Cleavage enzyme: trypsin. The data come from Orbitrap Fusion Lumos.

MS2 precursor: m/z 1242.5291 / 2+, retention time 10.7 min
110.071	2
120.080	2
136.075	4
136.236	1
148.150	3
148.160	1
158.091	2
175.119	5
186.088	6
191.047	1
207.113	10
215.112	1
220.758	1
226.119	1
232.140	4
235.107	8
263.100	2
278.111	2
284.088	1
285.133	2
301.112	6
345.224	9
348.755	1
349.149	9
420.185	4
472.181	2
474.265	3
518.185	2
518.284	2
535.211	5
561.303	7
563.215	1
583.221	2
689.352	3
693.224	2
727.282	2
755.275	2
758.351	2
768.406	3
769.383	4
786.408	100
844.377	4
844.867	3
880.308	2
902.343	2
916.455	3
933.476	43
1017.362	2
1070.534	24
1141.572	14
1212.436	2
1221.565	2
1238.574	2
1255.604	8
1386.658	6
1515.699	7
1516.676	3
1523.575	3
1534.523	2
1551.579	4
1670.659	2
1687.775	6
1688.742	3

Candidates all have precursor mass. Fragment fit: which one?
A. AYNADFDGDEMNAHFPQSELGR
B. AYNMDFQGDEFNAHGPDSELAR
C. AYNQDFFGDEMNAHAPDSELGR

The answer is A. In terms of matched b and y ions, the counts are 20 for A, 3 for B and 7 for C.

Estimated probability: 99%
Explained peaks: 110.071: H immonium | 120.080: F immonium | 136.075: Y immonium | 158.091: y1-NH3 | 175.119: y1 | 186.088: NA internal | 207.113: a2 | 215.112: y2-NH3 | 226.119: PQ internal | 232.140: y2 | 235.107: b2 | 263.100: DF internal | 278.111: YN internal | 285.133: HF internal | 301.112: NAD internal | 345.224: y3 | 349.149: b3 | 420.185: b4 | 474.265: y4 | 518.185: b5-NH3 | 535.211: b5 | 561.303: y5 | 689.352: y6 | 758.351: y13++ | 768.406: y7-H2O | 769.383: y7-NH3 | 786.408: y7 | 844.377: y15++ | 916.455: y8-NH3 | 933.476: y8 | 1070.534: y9 | 1141.572: y10 | 1255.604: y11 | 1386.658: y12 | 1515.699: y13 | 1523.575: a14 | 1551.579: b14